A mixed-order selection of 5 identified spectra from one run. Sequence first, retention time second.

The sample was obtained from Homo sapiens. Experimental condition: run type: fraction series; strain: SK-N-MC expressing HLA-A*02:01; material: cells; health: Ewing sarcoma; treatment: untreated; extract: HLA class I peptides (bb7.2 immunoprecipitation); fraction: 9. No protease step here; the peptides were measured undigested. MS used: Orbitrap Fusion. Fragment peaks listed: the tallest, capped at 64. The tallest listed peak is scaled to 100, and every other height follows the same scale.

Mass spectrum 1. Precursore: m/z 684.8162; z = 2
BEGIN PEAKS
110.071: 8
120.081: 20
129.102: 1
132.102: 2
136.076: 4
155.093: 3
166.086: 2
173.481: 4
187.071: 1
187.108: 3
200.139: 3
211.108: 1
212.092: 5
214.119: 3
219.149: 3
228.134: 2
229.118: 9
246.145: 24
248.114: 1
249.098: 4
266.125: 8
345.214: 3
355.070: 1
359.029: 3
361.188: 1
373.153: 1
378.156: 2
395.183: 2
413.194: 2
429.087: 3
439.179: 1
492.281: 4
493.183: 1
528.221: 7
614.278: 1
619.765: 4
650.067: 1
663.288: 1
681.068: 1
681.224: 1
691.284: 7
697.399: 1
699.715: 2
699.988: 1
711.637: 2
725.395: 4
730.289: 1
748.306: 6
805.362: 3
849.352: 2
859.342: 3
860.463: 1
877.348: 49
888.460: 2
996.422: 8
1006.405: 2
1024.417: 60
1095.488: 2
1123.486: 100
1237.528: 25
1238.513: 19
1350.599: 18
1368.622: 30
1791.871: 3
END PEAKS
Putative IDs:
* HQFDYGEFVNL (0.99)
Peak assignments: 1123.486 b9, 1024.417 b8, 877.348 b7, 1368.622 precursor, 1237.528 b10, 246.145 y2, 120.081 immonium F, 229.118 y2-NH3, 266.125 b2, 996.422 a8, 110.071 immonium H, 528.221 b4, 691.284 b5, 748.306 b6, 136.076 immonium Y, 249.098 b2-NH3, 492.281 y4, 345.214 y3, 214.119 internal VN, 859.342 b7-H2O, 1006.405 b8-H2O, 1095.488 a9, 395.183 b3-H2O, 228.134 y2-H2O, 849.352 a7, 132.102 y1, 413.194 b3, 663.288 a5, 187.071 internal GE, 439.179 b7²⁺, 361.188 internal FVN, 730.289 b6-H2O, 248.114 b2-H2O
RT (min): 84.5

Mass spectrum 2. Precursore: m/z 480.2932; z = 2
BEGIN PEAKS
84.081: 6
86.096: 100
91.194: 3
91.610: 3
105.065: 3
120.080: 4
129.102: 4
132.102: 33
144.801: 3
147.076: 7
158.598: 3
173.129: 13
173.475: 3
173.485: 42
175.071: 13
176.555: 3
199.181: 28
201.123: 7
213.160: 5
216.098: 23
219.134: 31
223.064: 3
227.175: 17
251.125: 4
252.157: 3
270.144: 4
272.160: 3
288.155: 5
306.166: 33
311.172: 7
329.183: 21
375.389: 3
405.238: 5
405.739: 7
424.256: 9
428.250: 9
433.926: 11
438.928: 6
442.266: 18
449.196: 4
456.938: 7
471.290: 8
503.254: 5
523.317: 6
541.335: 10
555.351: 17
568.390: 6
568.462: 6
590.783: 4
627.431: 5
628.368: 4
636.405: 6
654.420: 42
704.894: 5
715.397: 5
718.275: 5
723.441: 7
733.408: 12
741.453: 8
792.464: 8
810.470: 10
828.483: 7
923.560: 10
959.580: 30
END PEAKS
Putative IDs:
* LISQIVSSI (0.99)
Peak assignments: 86.096 immonium L/I, 654.420 b6, 132.102 y1, 306.166 y3, 219.134 y2, 959.580 precursor, 199.181 a2, 216.098 internal SQ, 329.183 internal ISQ, 442.266 b4, 227.175 b2, 555.351 b5, 175.071 internal SS, 733.408 y7, 810.470 b8-H2O, 424.256 b4-H2O, 428.250 internal SQIV, 741.453 b7, 471.290 precursor-H2O²⁺, 311.172 internal ISQ-H2O, 147.076 internal SS-CO, 828.483 b8, 723.441 b7-H2O, 201.123 y2-H2O, 636.405 b6-H2O, 405.238 y4, 715.397 y7-H2O, 288.155 y3-H2O, 213.160 internal IV, 628.368 y6-H2O
RT (min): 88.6

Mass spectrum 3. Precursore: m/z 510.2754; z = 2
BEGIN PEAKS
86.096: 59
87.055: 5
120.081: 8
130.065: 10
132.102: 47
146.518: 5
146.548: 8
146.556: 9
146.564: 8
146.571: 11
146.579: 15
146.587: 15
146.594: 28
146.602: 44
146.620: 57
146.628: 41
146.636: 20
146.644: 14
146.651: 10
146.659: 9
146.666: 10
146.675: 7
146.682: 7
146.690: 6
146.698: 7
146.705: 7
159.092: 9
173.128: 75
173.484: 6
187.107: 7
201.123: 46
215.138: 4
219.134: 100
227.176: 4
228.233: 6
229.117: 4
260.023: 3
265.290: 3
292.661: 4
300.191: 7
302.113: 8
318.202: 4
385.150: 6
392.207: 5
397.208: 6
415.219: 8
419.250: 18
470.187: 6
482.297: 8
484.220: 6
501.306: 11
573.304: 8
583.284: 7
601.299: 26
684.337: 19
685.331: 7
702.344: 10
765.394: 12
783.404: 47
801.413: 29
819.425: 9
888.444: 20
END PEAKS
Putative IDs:
* SLVDWTVSL (0.99)
Peak assignments: 219.134 y2, 173.128 a2, 86.096 immonium L/I, 132.102 y1, 783.404 b7-H2O, 201.123 b2, 801.413 b7, 601.299 b5, 888.444 b8, 684.337 b6-H2O, 419.250 y4, 702.344 b6, 159.092 immonium W, 819.425 y7, 302.113 internal DW, 415.219 b4, 573.304 a5, 583.284 b5-H2O, 187.107 internal VS, 300.191 b3, 397.208 b4-H2O, 318.202 y3
RT (min): 109.0

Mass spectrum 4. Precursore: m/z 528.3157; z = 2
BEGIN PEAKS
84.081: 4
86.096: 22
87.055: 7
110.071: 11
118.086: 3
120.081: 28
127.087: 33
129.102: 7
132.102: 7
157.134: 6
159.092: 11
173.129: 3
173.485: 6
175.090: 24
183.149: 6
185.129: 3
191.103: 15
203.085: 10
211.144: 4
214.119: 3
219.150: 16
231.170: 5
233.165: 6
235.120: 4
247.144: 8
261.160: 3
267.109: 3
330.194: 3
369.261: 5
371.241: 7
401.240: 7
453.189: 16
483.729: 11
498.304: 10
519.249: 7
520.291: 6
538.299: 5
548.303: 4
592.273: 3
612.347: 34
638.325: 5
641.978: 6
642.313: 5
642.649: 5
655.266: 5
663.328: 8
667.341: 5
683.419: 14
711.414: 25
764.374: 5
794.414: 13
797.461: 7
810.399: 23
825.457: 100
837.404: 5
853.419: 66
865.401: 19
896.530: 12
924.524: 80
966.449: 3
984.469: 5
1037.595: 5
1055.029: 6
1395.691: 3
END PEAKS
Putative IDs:
* RIVENVNVI (0.99)
Peak assignments: 825.457 b7, 924.524 b8, 612.347 b5, 711.414 b6, 86.096 immonium L/I, 683.419 a6, 896.530 a8, 498.304 b4, 132.102 y1, 797.461 a7, 87.055 immonium N, 231.170 y2, 369.261 b3
Further peaks fit a co-eluting peptide: AMWEHPITA/2 at m/z 528.25, with 191.103 y2, 203.085 b2, 401.240 y4, 538.299 y5, 655.266 b5, 667.341 y6, 853.419 y7, 865.401 b7, 966.449 b8
RT (min): 56.9

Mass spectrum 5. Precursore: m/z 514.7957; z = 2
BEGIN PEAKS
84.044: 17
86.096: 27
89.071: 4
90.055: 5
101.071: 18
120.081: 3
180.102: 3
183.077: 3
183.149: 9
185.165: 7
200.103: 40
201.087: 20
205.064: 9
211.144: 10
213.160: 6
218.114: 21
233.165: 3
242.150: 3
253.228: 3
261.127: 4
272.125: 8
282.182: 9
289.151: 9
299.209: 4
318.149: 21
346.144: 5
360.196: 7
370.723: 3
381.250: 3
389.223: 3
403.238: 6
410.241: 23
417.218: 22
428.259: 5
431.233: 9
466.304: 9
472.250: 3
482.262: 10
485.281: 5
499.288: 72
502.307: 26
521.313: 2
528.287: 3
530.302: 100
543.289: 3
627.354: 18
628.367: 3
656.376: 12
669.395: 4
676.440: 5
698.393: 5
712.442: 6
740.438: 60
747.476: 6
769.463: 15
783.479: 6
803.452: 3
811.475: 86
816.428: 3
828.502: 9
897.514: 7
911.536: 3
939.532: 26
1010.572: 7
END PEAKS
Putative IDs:
* VLM(ox)GLPLAQA (0.99)
Peak assignments: 530.302 b5, 811.475 b8, 499.288 y5, 740.438 b7, 200.103 y2-H2O, 86.096 immonium L/I, 502.307 a5, 939.532 b9, 410.241 internal PLAQ, 417.218 b4, 218.114 y2, 318.149 internal LM(ox)G, 201.087 y2-NH3, 101.071 immonium Q, 627.354 b6, 84.044 immonium Q-NH3, 211.144 internal LP, 482.262 y5-NH3, 289.151 y3, 183.149 internal LP-CO, 431.233 internal LM(ox)GL, 282.182 internal PLA, 205.064 internal M(ox)G, 466.304 b5-CH4SO, 272.125 y3-NH3, 185.165 a2, 360.196 b3, 712.442 a7, 747.476 b8-CH4SO, 213.160 b2, 783.479 a8, 90.055 y1, 676.440 b7-CH4SO, 669.395 y7, 261.127 internal LM(ox), 911.536 a9, 816.428 y8, 389.223 a4, 381.250 internal GLPL
RT (min): 80.0